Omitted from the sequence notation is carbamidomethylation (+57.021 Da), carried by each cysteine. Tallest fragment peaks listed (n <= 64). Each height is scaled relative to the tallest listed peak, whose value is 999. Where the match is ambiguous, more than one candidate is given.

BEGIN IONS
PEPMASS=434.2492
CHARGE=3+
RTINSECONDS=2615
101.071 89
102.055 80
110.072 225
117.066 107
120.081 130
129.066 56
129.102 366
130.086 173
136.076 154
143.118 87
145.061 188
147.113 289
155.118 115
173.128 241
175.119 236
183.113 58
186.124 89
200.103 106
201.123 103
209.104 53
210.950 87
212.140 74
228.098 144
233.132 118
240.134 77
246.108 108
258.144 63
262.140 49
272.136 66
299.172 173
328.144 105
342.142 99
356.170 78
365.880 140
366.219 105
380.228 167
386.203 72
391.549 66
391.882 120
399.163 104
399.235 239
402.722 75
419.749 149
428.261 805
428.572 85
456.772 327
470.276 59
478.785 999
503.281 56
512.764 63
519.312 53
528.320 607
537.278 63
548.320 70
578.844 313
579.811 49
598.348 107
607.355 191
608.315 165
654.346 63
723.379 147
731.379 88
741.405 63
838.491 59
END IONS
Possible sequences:
1) SGTVTPGRSGLIR (near certain, 99%)
Modified residues: none
Molecular formula: C54H97N19O18
Monoisotopic mass: 1299.7259 Da
Precursor mass error: -0.1 ppm
Matched intensity: 48%
Cleavages seen: 6 of 12
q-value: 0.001
Taxon: Homo sapiens
Precursor neutral mass: 1299.726 Da
Order not shown by the fragments: P6-I12
Explained peaks: 478.785 y9++ | 428.261 y8++ | 528.320 y10++ | 578.844 y11++ | 173.128 internal TV-CO | 175.119 y1 | 607.355 y12++ | 145.061 b2 | 419.749 y8-NH3++ | 228.098 b3-H2O | 246.108 b3 | 598.348 y12-H2O++ | 117.066 a2 | 201.123 internal TV | 428.572 parent-NH3+++ | 240.134 internal GTV-H2O | 258.144 internal GTV | 470.276 y9-NH3++ | 838.491 y8-NH3 | 183.113 internal TV-H2O | 519.312 y10-H2O++

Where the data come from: The sample derives from Homo sapiens. Recorded for this sample: material: brain; extract: sarkosyl-insoluble fraction; method: label-free LC-MS/MS, Q Exactive Plus. The enzyme used for digestion was trypsin. Fragmentation | HCD.